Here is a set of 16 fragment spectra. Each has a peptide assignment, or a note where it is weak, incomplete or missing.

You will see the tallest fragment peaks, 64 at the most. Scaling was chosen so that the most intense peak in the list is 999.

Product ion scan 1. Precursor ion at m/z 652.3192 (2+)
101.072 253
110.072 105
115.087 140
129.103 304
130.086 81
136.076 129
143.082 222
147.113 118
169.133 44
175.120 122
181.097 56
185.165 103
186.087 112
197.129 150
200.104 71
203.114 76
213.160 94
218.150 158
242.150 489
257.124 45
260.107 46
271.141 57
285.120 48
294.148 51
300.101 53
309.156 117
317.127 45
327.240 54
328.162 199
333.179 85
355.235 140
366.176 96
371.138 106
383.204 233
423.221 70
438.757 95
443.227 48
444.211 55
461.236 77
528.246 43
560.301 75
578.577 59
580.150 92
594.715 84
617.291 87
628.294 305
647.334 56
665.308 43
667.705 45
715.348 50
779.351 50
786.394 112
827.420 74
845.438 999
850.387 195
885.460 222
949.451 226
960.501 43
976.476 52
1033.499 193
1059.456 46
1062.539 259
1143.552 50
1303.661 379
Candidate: AAQGMPTSVQN[Deamidated]AK (confidence 98%)
Identified fragments:
y8	845.438
int. PTSVQN[Deamidated]	628.294
y1-H2O	129.103
Imm-Q	101.072
b2	143.082
b4	328.162
y10	1033.499
y2	218.150
a2	115.087
y1	147.113
y3	333.179
y1-NH3	130.086
y4	461.236
y5	560.301
y8-H2O	827.420
y8++	423.221
b3	271.141
y6	647.334
y4-NH3	444.211
y9	976.476
y11-H2O	1143.552
y4-H2O	443.227
int. AQG	257.124
int. QGM	317.127

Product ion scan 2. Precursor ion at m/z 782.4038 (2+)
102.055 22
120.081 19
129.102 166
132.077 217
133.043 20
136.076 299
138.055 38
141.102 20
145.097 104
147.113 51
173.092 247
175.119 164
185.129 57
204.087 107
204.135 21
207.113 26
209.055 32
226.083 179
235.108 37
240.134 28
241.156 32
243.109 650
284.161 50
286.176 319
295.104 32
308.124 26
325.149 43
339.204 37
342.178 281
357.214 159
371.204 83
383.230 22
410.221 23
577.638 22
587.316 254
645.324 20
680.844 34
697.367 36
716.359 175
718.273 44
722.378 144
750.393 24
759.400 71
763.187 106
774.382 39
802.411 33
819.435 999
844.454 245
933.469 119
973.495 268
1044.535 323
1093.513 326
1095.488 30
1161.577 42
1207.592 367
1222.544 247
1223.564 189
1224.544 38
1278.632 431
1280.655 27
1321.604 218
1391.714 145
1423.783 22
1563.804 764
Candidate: TAIAYAEKEPSS[Formyl]LR (confidence 75%); TAIAYAEKEPS[Formyl]SLR (confidence 10%)
The peaks do not settle the modification site.
Identified fragments for the leading candidate:
precursor	1563.804
y11	1278.632
y10	1207.592
y9	1044.535
b3	286.176
Imm-Y	136.076
y8	973.495
y5	587.316
b2	173.092
y7	844.454
y6	716.359
y1	175.119
b4	357.214
y12	1391.714
a2	145.097
b11	1161.577
b4-H2O	339.204
Imm-E	102.055

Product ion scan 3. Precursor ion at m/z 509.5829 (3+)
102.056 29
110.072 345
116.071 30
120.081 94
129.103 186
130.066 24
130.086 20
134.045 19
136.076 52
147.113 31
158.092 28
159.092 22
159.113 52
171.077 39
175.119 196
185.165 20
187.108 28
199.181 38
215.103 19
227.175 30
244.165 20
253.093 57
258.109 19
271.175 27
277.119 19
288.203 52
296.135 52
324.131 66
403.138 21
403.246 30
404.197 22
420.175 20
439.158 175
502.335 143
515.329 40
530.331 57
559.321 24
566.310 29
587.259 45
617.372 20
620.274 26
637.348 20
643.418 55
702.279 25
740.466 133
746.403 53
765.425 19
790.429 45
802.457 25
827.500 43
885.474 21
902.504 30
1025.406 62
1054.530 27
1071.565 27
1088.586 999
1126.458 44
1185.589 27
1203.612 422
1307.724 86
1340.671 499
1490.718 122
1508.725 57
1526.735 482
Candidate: [Formyl]-SAHDWREDTLIR (confidence 75%); S[Formyl]AHDWREDTLIR (confidence 10%)
The peaks do not settle the modification site.
Identified fragments for the leading candidate:
y8	1088.586
y10	1340.671
precursor	1526.735
y9	1203.612
Imm-H	110.072
y1	175.119
b4	439.158
y4	502.335
b3	324.131
b8	1025.406
int. HD	253.093
y6	746.403
a3	296.135
y2	288.203
int. DWRE	587.259
b9	1126.458
int. LI-CO	199.181
int. LI	227.175
y7	902.504
Imm-E	102.056
y1-NH3	158.092
y2-NH3	271.175
y8-NH3	1071.565
b10++	620.274
Imm-W	159.092
y7-NH3	885.474

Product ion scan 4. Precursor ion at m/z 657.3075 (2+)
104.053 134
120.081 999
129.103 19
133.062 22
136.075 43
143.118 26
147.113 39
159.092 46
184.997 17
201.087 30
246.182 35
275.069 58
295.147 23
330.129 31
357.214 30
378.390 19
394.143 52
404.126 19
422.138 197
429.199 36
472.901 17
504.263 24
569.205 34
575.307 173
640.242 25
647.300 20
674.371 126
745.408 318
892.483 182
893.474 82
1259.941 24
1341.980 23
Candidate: [Formyl]-DMFFAVAEEVK (confidence 90%)
Identified fragments:
Imm-F	120.081
y7	745.408
b3	422.138
y8	892.483
y5	575.307
Imm-M	104.053
y6	674.371
b2	275.069
a3	394.143
y1	147.113
int. VAEE	429.199
y2	246.182
b4	569.205
int. AEE	330.129
int. AE	201.087
y3-H2O	357.214
b5	640.242
y4	504.263
y1-H2O	129.103
b3-H2O	404.126

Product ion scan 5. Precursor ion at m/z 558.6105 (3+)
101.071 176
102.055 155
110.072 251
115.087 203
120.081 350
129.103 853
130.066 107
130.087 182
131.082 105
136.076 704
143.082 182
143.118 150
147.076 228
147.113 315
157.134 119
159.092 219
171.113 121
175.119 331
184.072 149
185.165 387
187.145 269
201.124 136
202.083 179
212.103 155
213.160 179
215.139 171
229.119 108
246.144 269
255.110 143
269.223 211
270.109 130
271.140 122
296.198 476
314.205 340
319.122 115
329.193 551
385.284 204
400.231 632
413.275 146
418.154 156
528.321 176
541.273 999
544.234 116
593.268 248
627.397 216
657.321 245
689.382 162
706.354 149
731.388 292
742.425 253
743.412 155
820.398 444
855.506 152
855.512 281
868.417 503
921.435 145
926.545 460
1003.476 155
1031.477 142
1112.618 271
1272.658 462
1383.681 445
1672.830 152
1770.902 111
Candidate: GGSAQC[Carbamidomethyl]WALDVKPQR isolated at M+1 (confidence 85%); other (confidence 15%)
Identified fragments:
y3	400.231
y10	1272.658
y8	926.545
y11-NH3	1383.681
y5++	314.205
y1	175.119
y9	1112.618
y6	742.425
Imm-W	159.092
y5	627.397
b3	202.083
y4	528.321
Imm-Q	101.071
int. C[Carbamidomethyl]WA	418.154
precursor	1672.830
y7	855.506
b3-H2O	184.072
b4-H2O	255.110

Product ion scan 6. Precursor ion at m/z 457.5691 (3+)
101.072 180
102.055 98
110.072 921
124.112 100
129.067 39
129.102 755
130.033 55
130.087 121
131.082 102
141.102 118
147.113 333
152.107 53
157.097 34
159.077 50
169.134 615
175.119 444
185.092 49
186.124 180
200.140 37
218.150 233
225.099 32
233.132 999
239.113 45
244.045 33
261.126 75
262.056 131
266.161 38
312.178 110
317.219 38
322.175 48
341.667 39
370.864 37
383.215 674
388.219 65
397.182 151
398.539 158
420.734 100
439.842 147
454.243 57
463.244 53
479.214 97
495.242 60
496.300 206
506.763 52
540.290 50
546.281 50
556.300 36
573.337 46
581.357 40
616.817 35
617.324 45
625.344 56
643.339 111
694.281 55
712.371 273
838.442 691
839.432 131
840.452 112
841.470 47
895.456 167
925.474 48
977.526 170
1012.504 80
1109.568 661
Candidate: M[Oxidation]IPSSHQQQVAK isolated at M+1 (confidence 99%)
Identified fragments:
a2	233.132
Imm-H	110.072
y1-H2O	129.102
y7	838.442
y10	1109.568
y1	147.113
y2	218.150
Imm-Q	101.072
y1-NH3	130.087
y9	1012.504
b2	261.126
y8-H2O++	454.243
y8++	463.244
y9++	506.763
y10-H2O++	546.281
int. PS	185.092
y8	925.474
y5	573.337
y3	317.219
y2-H2O	200.140
y5-NH3	556.300
int. PS-CO	157.097
int. SH	225.099

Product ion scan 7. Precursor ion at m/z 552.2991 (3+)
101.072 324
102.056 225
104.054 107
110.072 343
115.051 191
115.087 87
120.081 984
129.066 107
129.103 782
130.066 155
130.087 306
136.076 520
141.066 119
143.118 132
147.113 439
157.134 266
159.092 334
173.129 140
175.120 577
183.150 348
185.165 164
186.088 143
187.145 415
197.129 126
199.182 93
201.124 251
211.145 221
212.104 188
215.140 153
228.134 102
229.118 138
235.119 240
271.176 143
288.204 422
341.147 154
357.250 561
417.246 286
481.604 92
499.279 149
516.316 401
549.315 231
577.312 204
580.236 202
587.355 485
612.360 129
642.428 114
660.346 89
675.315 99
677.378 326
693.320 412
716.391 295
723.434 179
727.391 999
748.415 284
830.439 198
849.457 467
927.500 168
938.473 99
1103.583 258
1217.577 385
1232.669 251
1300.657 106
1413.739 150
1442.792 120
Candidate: GRVWLDPNEAVEIR isolated at M+1 (confidence 90%)
Identified fragments:
b6	727.391
y1	175.120
y5	587.355
y2	288.204
y4	516.316
Imm-W	159.092
y6	716.391
y3	417.246
Imm-E	102.056
y7	830.439
y8	927.500
int. PNE	341.147
b4	499.279
y2-NH3	271.176
b5	612.360

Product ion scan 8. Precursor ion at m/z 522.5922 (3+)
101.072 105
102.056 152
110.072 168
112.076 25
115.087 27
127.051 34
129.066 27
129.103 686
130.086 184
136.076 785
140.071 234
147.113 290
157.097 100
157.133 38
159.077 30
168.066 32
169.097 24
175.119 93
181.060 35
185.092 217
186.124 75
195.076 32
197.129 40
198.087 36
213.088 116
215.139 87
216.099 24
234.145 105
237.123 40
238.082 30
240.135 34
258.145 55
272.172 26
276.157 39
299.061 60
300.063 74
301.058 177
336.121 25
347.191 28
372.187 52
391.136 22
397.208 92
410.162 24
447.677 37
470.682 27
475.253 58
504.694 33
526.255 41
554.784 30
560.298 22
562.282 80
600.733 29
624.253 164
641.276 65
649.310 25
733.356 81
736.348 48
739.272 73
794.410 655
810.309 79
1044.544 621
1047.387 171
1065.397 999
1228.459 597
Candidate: VGGNEGSAVPHC[Carbamidomethyl]KPR isolated at M+1 (confidence 65%); other (confidence 35%)
Identified fragments:
a2	129.103
y6	794.410
Imm-H	110.072
Imm-E	102.056
b2	157.097
y1	175.119
y14++	733.356
a3	186.124
int. SAV	258.145
int. GSA-H2O	198.087
int. SAV-H2O	240.135
y10++	554.784
y2	272.172
int. GSA	216.099
y4	560.298

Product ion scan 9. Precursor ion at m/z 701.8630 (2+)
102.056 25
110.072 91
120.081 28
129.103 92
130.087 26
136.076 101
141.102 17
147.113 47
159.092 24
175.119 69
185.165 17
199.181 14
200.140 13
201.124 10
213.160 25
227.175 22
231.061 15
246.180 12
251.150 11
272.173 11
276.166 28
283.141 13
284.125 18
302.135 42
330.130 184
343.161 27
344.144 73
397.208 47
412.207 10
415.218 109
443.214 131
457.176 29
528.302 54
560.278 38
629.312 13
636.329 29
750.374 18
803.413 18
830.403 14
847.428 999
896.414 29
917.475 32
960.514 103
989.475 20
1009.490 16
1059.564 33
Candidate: LN[Deamidated]DVIPNATTTSR (confidence 98%)
Identified fragments:
y8	847.428
int. N[Deamidated]DV	330.130
b4	443.214
a4	415.218
y9	960.514
b3	344.144
y1	175.119
y6	636.329
int. VI	213.160
y7	750.374
int. VI-CO	185.165
int. N[Deamidated]D	231.061
y8-NH3	830.403
int. PNA	283.141
a2	201.124

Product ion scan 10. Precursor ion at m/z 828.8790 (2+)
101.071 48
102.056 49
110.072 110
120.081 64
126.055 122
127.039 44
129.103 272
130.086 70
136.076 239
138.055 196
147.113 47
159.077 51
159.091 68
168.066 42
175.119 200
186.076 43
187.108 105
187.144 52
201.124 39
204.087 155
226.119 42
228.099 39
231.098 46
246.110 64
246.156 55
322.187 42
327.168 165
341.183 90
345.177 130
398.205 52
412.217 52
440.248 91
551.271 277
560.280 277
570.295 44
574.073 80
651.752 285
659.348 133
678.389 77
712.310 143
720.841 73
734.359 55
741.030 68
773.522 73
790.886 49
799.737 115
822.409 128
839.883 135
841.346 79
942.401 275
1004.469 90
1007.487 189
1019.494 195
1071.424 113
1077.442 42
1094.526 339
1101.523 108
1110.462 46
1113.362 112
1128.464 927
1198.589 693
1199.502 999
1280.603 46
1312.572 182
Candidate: VSGTIAGETESC[Carbamidomethyl]E[Methyl]FR (confidence 90%)
Identified fragments:
y10	1199.502
y9	1128.464
y7	942.401
y1	175.119
y11	1312.572
b4-H2O	327.168
y5	712.310
b4	345.177
b2	187.108
b5-H2O	440.248
y6	841.346
int. SGT	246.110
Imm-F	120.081
Imm-E	102.056
y9-H2O	1110.462
b3-H2O	226.119
y2	322.187
int. SGT-H2O	228.099

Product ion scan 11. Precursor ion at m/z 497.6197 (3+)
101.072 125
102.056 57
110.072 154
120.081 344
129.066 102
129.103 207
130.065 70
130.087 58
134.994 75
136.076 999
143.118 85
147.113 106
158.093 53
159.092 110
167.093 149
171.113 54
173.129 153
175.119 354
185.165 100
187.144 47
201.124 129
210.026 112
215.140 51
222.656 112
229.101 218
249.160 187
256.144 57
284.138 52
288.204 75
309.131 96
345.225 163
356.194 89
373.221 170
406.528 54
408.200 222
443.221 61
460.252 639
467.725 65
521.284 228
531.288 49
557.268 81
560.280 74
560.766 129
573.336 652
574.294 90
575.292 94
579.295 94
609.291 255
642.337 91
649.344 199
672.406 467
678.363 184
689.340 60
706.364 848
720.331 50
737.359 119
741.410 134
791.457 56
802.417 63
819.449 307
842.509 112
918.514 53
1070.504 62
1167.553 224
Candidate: H[Carbamidomethyl]NVLQGLVLSPTR (confidence 55%); [Carbamidomethyl]-HNVLQGLVLSPTR (confidence 15%); other (confidence 30%)
The peaks do not settle the modification site.
Identified fragments for the leading candidate:
b6	706.364
y5	573.336
y4	460.252
y6	672.406
y1	175.119
b7	819.449
b4	521.284
b3	408.200
b5	649.344
y3	373.221
Imm-H	110.072
int. LS-CO	173.129
a1	167.093
int. LS	201.124
Imm-Q	101.072
y8	842.509
b2	309.131
y3-NH3	356.194
int. GL-CO	143.118
b7-NH3	802.417
y4-NH3	443.221
b6-NH3	689.340
a7	791.457
int. GL	171.113
b8	918.514
y1-NH3	158.093

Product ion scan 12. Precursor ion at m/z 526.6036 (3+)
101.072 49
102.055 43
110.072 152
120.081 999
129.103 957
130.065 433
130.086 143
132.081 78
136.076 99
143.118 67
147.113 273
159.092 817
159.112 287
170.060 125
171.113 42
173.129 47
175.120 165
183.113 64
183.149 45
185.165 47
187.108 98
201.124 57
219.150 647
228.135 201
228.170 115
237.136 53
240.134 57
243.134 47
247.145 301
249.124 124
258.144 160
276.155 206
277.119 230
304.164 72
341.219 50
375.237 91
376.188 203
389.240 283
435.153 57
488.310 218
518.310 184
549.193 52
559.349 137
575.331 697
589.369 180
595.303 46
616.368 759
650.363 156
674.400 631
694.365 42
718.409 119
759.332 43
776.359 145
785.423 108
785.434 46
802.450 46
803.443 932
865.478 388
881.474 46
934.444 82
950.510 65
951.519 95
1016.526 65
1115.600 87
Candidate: VKFN[Deamidated]GDNWGAVLEK (confidence 80%); VKFNGDN[Deamidated]WGAVLEK (confidence 15%)
The peaks do not settle the modification site.
Identified fragments for the leading candidate:
Imm-F	120.081
y1-H2O	129.103
Imm-W	159.092
y6	616.368
y2-NH3++	130.065
y3	389.240
y1	147.113
y4	488.310
y2	276.155
int. GAV	228.135
y2-H2O	258.144
b7	776.359
y1-NH3	130.086
y5	559.349
b2	228.170
y7-NH3	785.423
b3	375.237
int. FN[Deamidated]GD	435.153
int. GAVL	341.219
y7	802.450
b7-NH3	759.332
Imm-E	102.055

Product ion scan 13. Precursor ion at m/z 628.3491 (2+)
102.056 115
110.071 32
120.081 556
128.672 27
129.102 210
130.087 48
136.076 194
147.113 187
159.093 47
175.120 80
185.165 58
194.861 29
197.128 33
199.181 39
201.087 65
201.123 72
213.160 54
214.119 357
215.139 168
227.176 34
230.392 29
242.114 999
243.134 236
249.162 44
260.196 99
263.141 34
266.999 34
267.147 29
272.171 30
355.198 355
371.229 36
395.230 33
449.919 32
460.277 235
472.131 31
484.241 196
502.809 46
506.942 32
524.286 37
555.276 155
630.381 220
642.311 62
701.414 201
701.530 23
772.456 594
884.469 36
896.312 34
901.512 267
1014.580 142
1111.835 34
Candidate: [Formyl]-GGVLEAAGIAEIK (confidence 90%)
Identified fragments:
b3	242.114
y8	772.456
a3	214.119
b4	355.198
int. LE	243.134
y4	460.277
y6	630.381
y1-H2O	129.102
y7	701.414
b5	484.241
y1	147.113
int. LE-CO	215.139
b6	555.276
y10	1014.580
Imm-E	102.056
y2	260.196
int. EA	201.087
int. VL-CO	185.165
int. VL	213.160
y1-NH3	130.087
y3-H2O	371.229
y9-NH3	884.469

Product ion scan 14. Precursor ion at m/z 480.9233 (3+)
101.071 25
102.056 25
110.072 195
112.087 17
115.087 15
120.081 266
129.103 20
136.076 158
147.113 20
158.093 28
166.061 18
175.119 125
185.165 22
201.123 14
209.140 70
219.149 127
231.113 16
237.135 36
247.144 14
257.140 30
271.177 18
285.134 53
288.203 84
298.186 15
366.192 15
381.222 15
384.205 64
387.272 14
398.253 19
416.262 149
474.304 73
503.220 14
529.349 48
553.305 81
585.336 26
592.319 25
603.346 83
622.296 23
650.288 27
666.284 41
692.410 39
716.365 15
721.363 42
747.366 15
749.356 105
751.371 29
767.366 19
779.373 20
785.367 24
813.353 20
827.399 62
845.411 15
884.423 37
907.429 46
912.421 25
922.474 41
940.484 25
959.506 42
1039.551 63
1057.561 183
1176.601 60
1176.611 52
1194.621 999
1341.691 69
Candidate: VFHVLEYLQLR plus an aluminium ion in place of three protons (+23.958 Da), site not determined (confidence 90%)
Identified fragments:
y9	1194.621
Imm-F	120.081
Imm-H	110.072
y8	1057.561
Imm-Y	136.076
y3	416.262
a2	219.149
y1	175.119
b6	749.356
y2	288.203
int. HV-CO	209.140
y10	1341.691
b3	384.205
y8-H2O	1039.551
y6-H2O	827.399
int. FH	285.134
y9-H2O	1176.611
y4	529.349
a6	721.363
y5	692.410
a7	884.423
int. HV	237.135
int. FH-CO	257.140
y1-NH3	158.093
Imm-Q	101.071
b7	912.421
y7-H2O	940.484
y3-H2O	398.253
y2-NH3	271.177
Imm-R-NH3	112.087
b3-H2O	366.192
y6	845.411
b2	247.144
int. HVLE[Cation:Al]	503.220

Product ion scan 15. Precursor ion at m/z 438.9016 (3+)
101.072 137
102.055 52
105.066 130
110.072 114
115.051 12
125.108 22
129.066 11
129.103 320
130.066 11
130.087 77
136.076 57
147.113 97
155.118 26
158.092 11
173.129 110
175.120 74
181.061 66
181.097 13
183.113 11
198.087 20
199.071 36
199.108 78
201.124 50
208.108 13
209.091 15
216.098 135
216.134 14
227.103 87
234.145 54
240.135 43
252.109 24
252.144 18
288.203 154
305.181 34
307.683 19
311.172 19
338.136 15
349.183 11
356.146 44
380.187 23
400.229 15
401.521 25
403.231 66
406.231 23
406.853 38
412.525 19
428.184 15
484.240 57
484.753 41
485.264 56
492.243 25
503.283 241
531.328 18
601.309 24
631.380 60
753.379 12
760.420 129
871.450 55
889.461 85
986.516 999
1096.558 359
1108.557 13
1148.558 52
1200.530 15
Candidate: LSQPEEKPTASK (confidence 75%); other (confidence 25%)
Identified fragments:
y9	986.516
y10-H2O	1096.558
y1-H2O	129.103
y5	503.283
Imm-Q	101.072
int. SQ	216.098
y7	760.420
a2	173.129
y1	147.113
int. PE	227.103
y8	889.461
int. PT	199.108
y1-NH3	130.087
y6	631.380
int. PEEK	484.240
y5-H2O	485.264
y8-H2O	871.450
y2	234.145
Imm-E	102.055
b2	201.124
int. PEE	356.146
y9-H2O++	484.753
y3	305.181
y11++	601.309
y4	406.231
int. SQ-H2O	198.087
b3-H2O	311.172
y6-NH3++	307.683
y5++	252.144
int. PE-H2O	209.091
int. PEE-H2O	338.136
y2-H2O	216.134
int. PT-H2O	181.097
b2-H2O	183.113

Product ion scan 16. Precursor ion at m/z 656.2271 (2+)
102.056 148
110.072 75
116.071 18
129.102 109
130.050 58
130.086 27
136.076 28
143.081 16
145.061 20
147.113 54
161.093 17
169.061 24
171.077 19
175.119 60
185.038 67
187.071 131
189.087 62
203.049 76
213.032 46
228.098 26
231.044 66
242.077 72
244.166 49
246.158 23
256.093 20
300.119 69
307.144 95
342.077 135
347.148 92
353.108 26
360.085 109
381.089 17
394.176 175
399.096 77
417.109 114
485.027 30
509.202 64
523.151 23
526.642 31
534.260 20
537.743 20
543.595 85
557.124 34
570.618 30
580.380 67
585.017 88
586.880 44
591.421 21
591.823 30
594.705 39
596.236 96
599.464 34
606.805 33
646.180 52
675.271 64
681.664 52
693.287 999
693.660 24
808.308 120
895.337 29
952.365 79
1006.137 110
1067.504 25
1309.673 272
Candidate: C[Pyro-carbamidomethyl]SEGSDPSDSC[Carbamidomethyl]K (confidence 75%); other (confidence 25%)
Identified fragments:
y6	693.287
y3	394.176
Imm-E	102.056
b3-H2O	342.077
int. EG	187.071
y7	808.308
b4	417.109
y1-H2O	129.102
b3	360.085
y5	596.236
y2	307.144
y6++	347.148
y9	952.365
b4-H2O	399.096
a2	203.049
int. SDP	300.119
b2	231.044
y6-H2O	675.271
y4	509.202
y1	147.113
b2-H2O	213.032
y8	895.337
y1-NH3	130.086
int. EG-H2O	169.061
int. GS	145.061

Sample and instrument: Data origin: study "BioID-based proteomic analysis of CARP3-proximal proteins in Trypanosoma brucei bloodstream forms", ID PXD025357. Organism(s): Trypanosoma brucei. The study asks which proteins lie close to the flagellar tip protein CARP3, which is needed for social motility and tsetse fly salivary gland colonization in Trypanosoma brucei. Digested with trypsin. Instrument used: Q Exactive. Fragment peaks have been charge-reduced to 1+ wherever their charge could be determined.